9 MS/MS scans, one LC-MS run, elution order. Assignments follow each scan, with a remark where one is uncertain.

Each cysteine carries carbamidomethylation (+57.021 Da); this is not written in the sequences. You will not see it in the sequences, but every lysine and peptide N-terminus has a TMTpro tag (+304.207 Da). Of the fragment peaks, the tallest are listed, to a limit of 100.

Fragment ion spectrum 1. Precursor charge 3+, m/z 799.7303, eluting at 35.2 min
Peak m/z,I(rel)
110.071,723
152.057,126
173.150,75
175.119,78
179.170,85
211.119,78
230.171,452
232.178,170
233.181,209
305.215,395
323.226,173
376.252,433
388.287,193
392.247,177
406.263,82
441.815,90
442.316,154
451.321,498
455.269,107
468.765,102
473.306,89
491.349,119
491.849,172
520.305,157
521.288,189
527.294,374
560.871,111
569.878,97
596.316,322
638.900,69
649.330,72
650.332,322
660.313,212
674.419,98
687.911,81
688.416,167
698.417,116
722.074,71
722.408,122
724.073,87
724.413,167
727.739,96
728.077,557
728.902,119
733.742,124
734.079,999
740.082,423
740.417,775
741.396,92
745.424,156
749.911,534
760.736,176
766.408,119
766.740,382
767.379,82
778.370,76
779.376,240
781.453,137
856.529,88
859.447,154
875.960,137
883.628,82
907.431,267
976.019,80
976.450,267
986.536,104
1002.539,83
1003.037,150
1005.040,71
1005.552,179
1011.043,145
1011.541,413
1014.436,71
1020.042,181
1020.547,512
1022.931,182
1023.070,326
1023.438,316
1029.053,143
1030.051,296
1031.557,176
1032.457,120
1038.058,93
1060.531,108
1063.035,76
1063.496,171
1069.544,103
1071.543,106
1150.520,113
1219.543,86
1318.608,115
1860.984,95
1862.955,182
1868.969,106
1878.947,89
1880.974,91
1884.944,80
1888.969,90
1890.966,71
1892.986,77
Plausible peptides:
1. SEEEQSS(ph)SS(ph)VKK, 40%
2. SEEEQS(ph)SSS(ph)VKK, 30%
3. SEEEQSS(ph)S(ph)SVKK, 10%
4. SEEEQS(ph)SS(ph)SVKK, 5%
Neutral mass: 2396.169 Da
Peak assignments (best match): y1+ 451.321, y2+ 883.628, y2++ 442.316, y3++ 491.849, b1+ 392.247, b2+ 521.288, b3+ 650.332, b4+ 779.376, b5+ 907.431, y5-H3PO4++ 569.878, b6-H2O+ 976.450, b7-H3PO4+ 1063.496, b8-H3PO4+ 1150.520, tag ion 305.215

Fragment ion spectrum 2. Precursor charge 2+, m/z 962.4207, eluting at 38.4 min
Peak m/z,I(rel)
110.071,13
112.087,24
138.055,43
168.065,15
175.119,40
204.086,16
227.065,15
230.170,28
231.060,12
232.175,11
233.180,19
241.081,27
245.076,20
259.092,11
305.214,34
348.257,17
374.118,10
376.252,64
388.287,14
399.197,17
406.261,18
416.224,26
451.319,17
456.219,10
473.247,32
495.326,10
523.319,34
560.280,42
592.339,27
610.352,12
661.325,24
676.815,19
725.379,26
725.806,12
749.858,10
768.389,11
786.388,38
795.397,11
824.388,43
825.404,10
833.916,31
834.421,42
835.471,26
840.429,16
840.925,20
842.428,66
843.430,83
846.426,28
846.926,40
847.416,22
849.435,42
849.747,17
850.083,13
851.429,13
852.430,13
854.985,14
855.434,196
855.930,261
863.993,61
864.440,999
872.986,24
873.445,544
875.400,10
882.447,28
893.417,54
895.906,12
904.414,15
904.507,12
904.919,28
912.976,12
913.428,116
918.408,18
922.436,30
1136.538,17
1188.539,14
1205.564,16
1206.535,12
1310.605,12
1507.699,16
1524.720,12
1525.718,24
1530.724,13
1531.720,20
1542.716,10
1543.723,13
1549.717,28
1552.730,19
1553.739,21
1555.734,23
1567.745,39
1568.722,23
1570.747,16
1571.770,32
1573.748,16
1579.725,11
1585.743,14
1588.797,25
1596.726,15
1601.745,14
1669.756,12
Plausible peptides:
1. AFSS(ph)RS(ph)YTSGPGSR, 45%
2. AFS(ph)SRS(ph)YTSGPGSR, 40%
Neutral mass: 1922.827 Da
Peak assignments (best match): y1+ 175.119, y4+ 416.224, y5+ 473.247, y6+ 560.280, y7+ 661.325, y8+ 824.388, b1+ 376.252, b2+ 523.319, b3+ 610.352, y4-NH3+ 399.197, y5-NH3+ 456.219, y9-H3PO4+ 893.417, y13-H3PO4++ 725.806, b3-H2O+ 592.339, b5-H3PO4+ 835.471, b11-H3PO4+ 1507.699, a1+ 348.257, a2+ 495.326, precursor-H3PO4++ 913.428, Imm-R-NH3 112.087, tag ion 305.214

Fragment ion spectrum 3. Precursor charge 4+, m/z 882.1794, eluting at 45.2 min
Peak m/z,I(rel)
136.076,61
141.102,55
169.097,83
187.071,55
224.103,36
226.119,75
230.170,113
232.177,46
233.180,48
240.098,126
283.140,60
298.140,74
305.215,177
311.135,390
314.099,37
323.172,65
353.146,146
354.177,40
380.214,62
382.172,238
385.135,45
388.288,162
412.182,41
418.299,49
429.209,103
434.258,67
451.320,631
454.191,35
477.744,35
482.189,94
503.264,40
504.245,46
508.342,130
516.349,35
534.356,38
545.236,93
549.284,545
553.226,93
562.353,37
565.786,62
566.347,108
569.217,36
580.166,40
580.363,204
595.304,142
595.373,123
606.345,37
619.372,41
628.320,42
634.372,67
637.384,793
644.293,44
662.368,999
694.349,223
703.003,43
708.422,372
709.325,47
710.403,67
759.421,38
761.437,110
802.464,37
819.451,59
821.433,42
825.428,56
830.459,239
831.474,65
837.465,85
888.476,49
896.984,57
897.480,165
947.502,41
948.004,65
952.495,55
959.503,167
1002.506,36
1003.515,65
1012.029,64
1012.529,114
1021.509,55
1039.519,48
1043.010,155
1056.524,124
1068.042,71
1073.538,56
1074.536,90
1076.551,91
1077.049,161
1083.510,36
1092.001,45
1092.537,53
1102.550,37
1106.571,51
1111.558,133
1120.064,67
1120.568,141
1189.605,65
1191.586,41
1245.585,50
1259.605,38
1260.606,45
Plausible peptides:
1. EDLPAENGETKTEESPAS(ph)DEAGEK, 98%
PTMs: phosphorylation on S18
Bond coverage: 19 of 23
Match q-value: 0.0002
Neutral mass: 3524.688 Da
Peak assignments: y1+ 451.320, y2+ 580.363, y3+ 637.384, y4+ 708.422, y5+ 837.465, y6+ 952.495, y9++ 644.293, b1+ 434.258, b2+ 549.284, b3+ 662.368, b4+ 759.421, b5+ 830.459, b6+ 959.503, b7+ 1073.538, b9+ 1259.605, b11++ 896.984, b12++ 947.502, b13++ 1012.029, b14++ 1076.551, b15++ 1120.064, y2-H2O+ 562.353, y3-H2O+ 619.372, y5-H2O+ 819.451, y7-H3PO4+ 1021.509, y9-H3PO4+ 1189.605, y9-H3PO4++ 595.304, b7-NH3+ 1056.524, b11-NH3++ 888.476, b13-NH3++ 1003.515, b14-NH3++ 1068.042, b15-NH3++ 1111.558, a3+ 634.372, a5+ 802.464, internal-PA-CO 141.102, internal-PA 169.097, internal-GE 187.071, internal-PAE 298.140, internal-PAEN 412.182, internal-TK-H2O 516.349, internal-TK 534.356, internal-PAS(ph)DE 580.166, tag ion 305.215, b12++ isotope 948.004, b13++ isotope 1012.529, b14++ isotope 1077.049, b15++ isotope 1120.568, b9+ isotope 1260.606

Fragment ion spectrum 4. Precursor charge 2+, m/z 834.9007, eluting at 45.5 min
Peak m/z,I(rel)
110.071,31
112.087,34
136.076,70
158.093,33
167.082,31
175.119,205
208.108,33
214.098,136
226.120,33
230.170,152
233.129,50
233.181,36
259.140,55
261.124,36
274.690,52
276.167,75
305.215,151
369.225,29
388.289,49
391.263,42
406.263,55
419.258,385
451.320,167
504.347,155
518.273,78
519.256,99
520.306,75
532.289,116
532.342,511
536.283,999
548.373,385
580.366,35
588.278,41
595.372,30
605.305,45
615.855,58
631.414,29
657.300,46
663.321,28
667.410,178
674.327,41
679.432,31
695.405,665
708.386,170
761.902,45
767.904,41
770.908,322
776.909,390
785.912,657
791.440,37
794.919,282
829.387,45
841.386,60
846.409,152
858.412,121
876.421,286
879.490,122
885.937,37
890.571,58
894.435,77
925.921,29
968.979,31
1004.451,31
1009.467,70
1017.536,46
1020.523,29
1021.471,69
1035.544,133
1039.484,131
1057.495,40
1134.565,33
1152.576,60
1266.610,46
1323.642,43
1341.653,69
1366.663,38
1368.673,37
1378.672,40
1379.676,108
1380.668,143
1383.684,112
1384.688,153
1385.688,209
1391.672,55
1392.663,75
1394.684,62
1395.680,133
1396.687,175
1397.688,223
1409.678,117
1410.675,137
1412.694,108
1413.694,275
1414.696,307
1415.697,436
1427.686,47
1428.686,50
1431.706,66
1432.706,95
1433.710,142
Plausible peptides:
1. NLYPSSS(ph)PYTR, 95%
PTMs: phosphorylation on S7
Bond coverage: 7 of 10
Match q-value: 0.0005
Neutral mass: 1667.787 Da
Peak assignments: y1+ 175.119, y2+ 276.167, y4+ 536.283, b1+ 419.258, b2+ 532.342, b3+ 695.405, b5+ 879.490, y1-NH3+ 158.093, y2-NH3+ 259.140, y4-H2O+ 518.273, y4-NH3+ 519.256, y5-H3PO4+ 605.305, y8-H3PO4+ 876.421, y9-H3PO4+ 1039.484, y10-H3PO4+ 1152.576, b7-H3PO4+ 1035.544, a1+ 391.263, a2+ 504.347, a3+ 667.410, precursor-H3PO4++ 785.912, internal-YP-CO 233.129, internal-YP 261.124, Imm-R-NH3 112.087, Imm-Y 136.076, tag ion 305.215

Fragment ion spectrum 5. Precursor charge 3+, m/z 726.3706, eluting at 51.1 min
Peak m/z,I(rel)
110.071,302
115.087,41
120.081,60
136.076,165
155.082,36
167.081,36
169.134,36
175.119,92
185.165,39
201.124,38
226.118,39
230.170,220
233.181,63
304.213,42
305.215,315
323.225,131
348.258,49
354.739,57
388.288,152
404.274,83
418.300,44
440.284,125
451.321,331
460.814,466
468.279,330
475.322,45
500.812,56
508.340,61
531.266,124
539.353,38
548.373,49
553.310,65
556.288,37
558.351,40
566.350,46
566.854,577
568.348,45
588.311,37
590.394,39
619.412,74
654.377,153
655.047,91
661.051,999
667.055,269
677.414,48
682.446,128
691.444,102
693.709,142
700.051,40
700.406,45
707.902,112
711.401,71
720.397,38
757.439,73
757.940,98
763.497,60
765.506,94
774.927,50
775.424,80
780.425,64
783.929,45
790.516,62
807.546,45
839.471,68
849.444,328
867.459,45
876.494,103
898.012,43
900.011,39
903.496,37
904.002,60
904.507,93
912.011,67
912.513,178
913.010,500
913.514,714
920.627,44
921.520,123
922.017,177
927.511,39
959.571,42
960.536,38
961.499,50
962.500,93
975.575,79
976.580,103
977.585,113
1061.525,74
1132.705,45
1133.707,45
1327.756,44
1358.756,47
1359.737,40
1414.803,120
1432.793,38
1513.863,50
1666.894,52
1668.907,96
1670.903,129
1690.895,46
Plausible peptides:
1. YVSGS(ph)S(ph)PDLVTRK, 98%
PTMs: phosphorylation on S5 and phosphorylation on S6
Bond coverage: 9 of 12
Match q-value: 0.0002
Neutral mass: 2176.090 Da
Peak assignments: y1+ 451.321, y2++ 304.213, y3++ 354.739, y4+ 807.546, y4++ 404.274, y5+ 920.627, y5++ 460.814, y7+ 1132.705, y7++ 566.854, b1+ 468.279, b3+ 654.377, b4+ 711.401, y2-NH3+ 590.394, y3-NH3+ 691.444, y4-NH3+ 790.516, b5-H3PO4+ 780.425, a1+ 440.284, a2+ 539.353, precursor-H3PO4+++ 693.709, Imm-Y 136.076, tag ion 305.215, y7+ isotope 1133.707

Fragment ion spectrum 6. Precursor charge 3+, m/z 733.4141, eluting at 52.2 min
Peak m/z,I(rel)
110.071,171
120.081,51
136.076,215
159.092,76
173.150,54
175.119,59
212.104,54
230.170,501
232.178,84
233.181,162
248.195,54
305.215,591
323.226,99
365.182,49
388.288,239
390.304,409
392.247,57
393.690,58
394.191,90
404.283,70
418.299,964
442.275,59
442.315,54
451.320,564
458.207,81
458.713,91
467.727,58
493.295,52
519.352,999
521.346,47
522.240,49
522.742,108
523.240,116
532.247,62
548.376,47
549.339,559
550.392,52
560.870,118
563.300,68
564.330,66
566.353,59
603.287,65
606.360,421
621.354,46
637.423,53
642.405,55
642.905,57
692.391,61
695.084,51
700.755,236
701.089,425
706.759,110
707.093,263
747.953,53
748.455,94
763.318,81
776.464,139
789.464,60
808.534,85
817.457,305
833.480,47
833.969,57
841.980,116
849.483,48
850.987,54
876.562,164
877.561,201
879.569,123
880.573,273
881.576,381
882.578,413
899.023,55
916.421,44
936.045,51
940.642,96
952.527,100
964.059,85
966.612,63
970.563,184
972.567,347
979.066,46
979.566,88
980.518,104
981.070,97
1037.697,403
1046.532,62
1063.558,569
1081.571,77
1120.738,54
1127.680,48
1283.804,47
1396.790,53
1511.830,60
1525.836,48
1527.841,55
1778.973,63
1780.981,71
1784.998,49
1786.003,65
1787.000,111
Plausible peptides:
1. IMGPNYT(ph)PGKK, 99%
PTMs: phosphorylation on T7
Bond coverage: 9 of 10
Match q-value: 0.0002
Neutral mass: 2197.220 Da
Peak assignments: y1+ 451.320, y2++ 442.315, y3+ 940.642, y4+ 1037.697, y4++ 519.352, b1+ 418.299, b2+ 549.339, b3+ 606.360, b5+ 817.457, b6+ 980.518, y5-H3PO4+ 1120.738, y5-H3PO4++ 560.870, y6-H3PO4+ 1283.804, y6-H3PO4++ 642.405, y8-H3PO4++ 747.953, y9-H3PO4++ 776.464, y10-H3PO4++ 841.980, b7-H3PO4+ 1063.558, a1+ 390.304, a2+ 521.346, a5+ 789.464, a6+ 952.527, precursor-H3PO4+++ 700.755, internal-PN 212.104, Imm-Y 136.076, tag ion 305.215, y6-H3PO4++ isotope 642.905, precursor-H3PO4+++ isotope 701.089, y8-H3PO4++ isotope 748.455

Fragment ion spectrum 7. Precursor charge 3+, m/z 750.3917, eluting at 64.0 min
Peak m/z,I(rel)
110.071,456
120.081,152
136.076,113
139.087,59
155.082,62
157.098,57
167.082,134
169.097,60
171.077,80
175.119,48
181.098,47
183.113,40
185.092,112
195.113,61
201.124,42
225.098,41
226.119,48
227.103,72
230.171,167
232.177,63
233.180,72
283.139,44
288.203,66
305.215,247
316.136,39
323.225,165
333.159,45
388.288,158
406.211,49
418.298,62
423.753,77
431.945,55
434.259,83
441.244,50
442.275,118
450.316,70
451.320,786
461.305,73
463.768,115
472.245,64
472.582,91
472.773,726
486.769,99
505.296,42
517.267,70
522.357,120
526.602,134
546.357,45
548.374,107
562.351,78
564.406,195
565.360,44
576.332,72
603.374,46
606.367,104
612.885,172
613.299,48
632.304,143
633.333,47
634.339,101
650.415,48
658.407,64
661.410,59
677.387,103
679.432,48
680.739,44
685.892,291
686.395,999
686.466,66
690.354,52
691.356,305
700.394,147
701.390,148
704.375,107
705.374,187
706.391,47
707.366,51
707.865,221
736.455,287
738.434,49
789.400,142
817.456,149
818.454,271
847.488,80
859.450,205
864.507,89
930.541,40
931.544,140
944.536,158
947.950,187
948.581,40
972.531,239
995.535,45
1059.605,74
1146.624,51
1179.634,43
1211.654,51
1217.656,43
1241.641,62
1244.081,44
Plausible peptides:
1. AEADVS(ph)LPSMQGDLK, 90%
PTMs: phosphorylation on S6
Bond coverage: 10 of 14
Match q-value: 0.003
Neutral mass: 2248.153 Da
Peak assignments: y1+ 451.320, y2+ 564.406, y3+ 679.432, y4+ 736.455, y5+ 864.507, y6+ 995.535, y8+ 1179.634, b2+ 505.296, b3+ 576.332, b4+ 691.356, y3-H2O+ 661.410, y5-NH3+ 847.488, y5-H2O++ 423.753, b6-H3PO4+ 859.450, b7-H3PO4+ 972.531, tag ion 305.215

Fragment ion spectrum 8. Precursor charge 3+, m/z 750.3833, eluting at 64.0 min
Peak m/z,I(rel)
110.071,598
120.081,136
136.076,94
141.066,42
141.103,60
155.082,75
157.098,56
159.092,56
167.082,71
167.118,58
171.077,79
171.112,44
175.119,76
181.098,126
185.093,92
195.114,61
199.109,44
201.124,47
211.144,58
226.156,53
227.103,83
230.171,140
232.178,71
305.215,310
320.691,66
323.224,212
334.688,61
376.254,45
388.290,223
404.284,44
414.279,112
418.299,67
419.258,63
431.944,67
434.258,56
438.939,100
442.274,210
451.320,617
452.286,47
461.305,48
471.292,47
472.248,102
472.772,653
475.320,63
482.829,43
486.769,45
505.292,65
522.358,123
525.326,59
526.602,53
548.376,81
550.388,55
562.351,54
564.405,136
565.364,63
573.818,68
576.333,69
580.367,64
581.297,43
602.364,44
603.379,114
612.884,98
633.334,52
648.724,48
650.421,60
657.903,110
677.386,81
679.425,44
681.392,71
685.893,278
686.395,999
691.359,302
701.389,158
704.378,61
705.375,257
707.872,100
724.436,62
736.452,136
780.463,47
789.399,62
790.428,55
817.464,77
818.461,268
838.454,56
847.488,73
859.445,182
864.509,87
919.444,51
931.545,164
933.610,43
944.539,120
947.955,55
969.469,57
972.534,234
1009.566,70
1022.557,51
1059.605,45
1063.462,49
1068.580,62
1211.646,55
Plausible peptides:
1. AEADVS(ph)LPSMQGDLK, 98%
PTMs: phosphorylation on S6
Bond coverage: 10 of 14
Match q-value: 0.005
Neutral mass: 2248.128 Da
Peak assignments: y1+ 451.320, y2+ 564.405, y3+ 679.425, y4+ 736.452, y5+ 864.509, b1+ 376.254, b2+ 505.292, b3+ 576.333, b4+ 691.359, b5+ 790.428, y5-NH3+ 847.488, b6-H3PO4+ 859.445, b7-H3PO4+ 972.534, tag ion 305.215

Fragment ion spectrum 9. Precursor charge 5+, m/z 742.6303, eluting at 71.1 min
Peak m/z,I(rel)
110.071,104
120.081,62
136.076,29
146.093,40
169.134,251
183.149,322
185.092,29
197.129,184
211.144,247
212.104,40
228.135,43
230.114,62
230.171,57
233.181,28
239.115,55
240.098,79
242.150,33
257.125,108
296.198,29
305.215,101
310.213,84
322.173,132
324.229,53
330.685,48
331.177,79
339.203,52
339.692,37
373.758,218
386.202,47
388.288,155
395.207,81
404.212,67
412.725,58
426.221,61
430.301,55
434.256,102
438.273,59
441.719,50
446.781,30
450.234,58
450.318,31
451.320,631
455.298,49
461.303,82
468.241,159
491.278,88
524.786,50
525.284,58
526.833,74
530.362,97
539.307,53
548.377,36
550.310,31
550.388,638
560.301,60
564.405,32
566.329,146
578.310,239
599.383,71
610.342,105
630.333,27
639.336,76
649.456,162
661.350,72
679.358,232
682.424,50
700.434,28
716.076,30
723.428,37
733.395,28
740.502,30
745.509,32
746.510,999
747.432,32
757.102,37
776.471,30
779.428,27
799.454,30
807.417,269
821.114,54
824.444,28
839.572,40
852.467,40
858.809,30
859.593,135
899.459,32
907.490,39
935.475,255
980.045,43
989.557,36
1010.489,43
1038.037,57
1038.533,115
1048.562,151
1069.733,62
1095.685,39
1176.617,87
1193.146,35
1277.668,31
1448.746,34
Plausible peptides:
1. EGSTQQLQTTS(ph)PKPLVQQPILPVVK, 90%
2. EGSTQQLQTT(ph)SPKPLVQQPILPVVK, 10%
PTMs: phosphorylation on S11
Bond coverage: 16 of 24
Neutral mass: 3708.115 Da
Peak assignments (best match): y1+ 451.320, y2+ 550.388, y3+ 649.456, y4+ 746.510, y4++ 373.758, y5+ 859.593, y5++ 430.301, y7+ 1069.733, b1+ 434.256, b2+ 491.278, b3+ 578.310, b4+ 679.358, b5+ 807.417, b6+ 935.475, b7+ 1048.562, b8+ 1176.617, b9+ 1277.668, b13++ 1038.037, b3-H2O+ 560.301, b4-H2O+ 661.350, a3+ 550.310, internal-PV-CO 169.134, internal-PL-CO 183.149, internal-PV 197.129, internal-PL 211.144, internal-TQ-H2O 212.104, internal-VQ 228.135, internal-TQ 230.114, internal-QL 242.150, internal-QQ 257.125, internal-PVV 296.198, internal-PLV 310.213, internal-PIL 324.229, internal-QPI 339.203, internal-PLVQ 438.273, internal-PK 530.362, internal-PLVQQ 566.329, internal-PKPL 740.502, internal-PKPLV 839.572, tag ion 305.215, b13++ isotope 1038.533

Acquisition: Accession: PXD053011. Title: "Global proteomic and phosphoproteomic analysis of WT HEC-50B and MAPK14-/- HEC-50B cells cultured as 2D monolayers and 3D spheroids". The specimen is from Homo sapiens. CSK lysis, reduction/alkylation, LysC/trypsin digestion, TMTpro 16plex labelling, pooling, high pH reversed-phase fractionation, Fe-NTA phosphopeptide enrichment; nanoLC on Aurora C18, 100 min gradient, Orbitrap Exploris 480 turboTMTpro, HCD. Sample conditions: strain: HEC-50B; material: cells; time: 12 days culture; extract: phosphopeptides (Fe-NTA enrichment); mixed conditions: wild type and MAPK14 knockout, 2D monolayer and 3D spheroid; fraction: 3. Proteins were proteolysed with trypsin. Instrument: Orbitrap Exploris 480; fragmentation: HCD.